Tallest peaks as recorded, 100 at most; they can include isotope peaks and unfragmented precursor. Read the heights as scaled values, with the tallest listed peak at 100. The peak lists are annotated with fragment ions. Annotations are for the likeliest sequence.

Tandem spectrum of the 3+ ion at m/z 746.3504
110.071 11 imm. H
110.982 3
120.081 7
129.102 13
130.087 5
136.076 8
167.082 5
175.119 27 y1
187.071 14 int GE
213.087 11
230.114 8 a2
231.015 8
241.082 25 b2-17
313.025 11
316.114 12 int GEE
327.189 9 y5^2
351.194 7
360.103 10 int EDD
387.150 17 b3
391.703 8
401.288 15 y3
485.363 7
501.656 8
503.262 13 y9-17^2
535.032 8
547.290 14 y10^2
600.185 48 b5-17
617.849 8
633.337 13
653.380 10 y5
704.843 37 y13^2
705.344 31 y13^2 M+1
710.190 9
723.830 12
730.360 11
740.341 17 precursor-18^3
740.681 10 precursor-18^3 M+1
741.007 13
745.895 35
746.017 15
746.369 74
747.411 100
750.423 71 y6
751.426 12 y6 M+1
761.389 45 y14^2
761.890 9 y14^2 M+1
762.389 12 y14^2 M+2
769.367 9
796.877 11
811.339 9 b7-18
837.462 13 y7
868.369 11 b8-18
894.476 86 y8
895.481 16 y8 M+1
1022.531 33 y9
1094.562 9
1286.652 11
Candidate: QEEDDVLGEEAQGSPHDIIR
Confidence: 99%
Monoisotopic mass: 2236.0244 Da
Precursor mass error: +2.2 ppm
Cleavages seen: 11 of 19
From protein: Methyltransferase-like protein 22 (METTL22, Q9BUU2)
Location: 151-170
Stretches of unproven order: Q1-E3, D4-V6, G8-E10, H16-D17

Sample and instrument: Taxon: Homo sapiens. Spectra were acquired by HCD fragmentation.